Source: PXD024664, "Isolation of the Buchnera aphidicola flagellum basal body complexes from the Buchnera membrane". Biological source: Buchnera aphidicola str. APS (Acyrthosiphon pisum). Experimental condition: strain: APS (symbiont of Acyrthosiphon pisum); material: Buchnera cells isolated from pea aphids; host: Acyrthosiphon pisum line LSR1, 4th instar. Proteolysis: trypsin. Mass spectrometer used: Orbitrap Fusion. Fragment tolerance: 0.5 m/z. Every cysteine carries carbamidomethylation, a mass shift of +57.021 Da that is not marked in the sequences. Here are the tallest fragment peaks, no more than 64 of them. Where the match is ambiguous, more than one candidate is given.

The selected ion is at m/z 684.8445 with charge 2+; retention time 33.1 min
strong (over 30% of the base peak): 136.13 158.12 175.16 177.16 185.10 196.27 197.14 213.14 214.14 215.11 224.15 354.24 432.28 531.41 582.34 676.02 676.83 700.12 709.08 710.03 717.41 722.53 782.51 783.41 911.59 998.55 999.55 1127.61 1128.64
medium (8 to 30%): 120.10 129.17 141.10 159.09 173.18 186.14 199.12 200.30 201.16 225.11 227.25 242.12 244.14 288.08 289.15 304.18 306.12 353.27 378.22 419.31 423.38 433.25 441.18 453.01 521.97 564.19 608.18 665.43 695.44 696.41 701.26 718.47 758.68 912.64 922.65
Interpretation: QLESESIYIMR, 99%
Modified residues: none
Monoisotopic mass: 1367.6755 Da
Precursor error: -0.8 ppm
Explained intensity: 44%
Backbone bonds with an ion: 9 of 10
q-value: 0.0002
From protein: Sulfate adenylyltransferase subunit 2 (cysD, P57499)
What each peak is: 175.16 y_1; 306.12 y_2; 419.31 y_3; 582.34 y_4; 695.44 y_5; 782.51 y_6; 911.59 y_7; 998.55 y_8; 1127.61 y_9; 242.12 b_2; 224.15 b_2-H2O; 353.27 b_3-H2O; 354.24 b_3-NH3; 441.18 b_4-NH3; 214.14 a_2; 676.02 precursor-H2O^2; 136.13 imm(Y); 783.41 y_6 M+1; 999.55 y_8 M+1; 1128.64 y_9 M+1